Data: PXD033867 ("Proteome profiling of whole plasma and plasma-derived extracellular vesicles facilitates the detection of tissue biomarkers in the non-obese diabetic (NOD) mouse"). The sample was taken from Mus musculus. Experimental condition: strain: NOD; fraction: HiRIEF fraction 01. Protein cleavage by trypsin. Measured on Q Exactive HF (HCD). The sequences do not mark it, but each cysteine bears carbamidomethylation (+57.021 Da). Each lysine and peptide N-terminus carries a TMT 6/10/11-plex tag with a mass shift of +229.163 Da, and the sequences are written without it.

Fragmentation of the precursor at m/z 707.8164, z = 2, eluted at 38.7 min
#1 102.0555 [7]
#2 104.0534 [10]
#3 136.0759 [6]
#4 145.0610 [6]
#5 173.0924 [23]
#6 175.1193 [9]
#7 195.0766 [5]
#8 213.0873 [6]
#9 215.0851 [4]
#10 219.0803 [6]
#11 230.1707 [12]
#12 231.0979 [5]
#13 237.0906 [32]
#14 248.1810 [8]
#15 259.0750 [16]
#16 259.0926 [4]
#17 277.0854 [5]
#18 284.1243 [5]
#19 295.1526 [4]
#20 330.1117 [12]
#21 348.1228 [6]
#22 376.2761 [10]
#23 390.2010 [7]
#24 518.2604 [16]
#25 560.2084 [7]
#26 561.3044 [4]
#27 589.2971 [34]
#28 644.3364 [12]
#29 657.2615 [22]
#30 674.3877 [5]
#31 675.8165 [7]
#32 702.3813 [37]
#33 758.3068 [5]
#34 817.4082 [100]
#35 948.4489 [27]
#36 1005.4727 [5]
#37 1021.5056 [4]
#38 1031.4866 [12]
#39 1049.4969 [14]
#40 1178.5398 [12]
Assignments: 237.09 is y2 +M[+15.9949]A, 390.20 is b1 +C, 518.26 is b2 +Q, 589.30 is b3 +A, 702.38 is b4 +L, 817.41 is b5 +D, 948.45 is b6 +M, 1049.50 is b7 +T, 1178.54 is b8 +E, 173.09 is y2-CH4SO, 219.08 is y2-H2O, 348.12 is y3-H2O, 1031.49 is b7-H2O, 561.30 is a3, 674.39 is a4, 1021.51 is a7, 675.82 is precursor-CH4SO++, 213.09 is int. TE-H2O, 231.10 is int. TE, 259.08 is int. EM[+15.9949]-H2O, 277.09 is int. EM[+15.9949], 102.06 is E immonium, 104.05 is M immonium, 230.17 is intact tag
Candidate: CQALDMTEM[+15.9949]A
Confidence in the match: secure
Calculated monoisotopic mass: 1413.6141 Da | Explained intensity: 76% | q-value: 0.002 | Taxon: Mus musculus | Measured neutral mass: 1413.618 Da | Termini: one end was not made by the enzyme | Order not fixed by the main ion series: M9-A10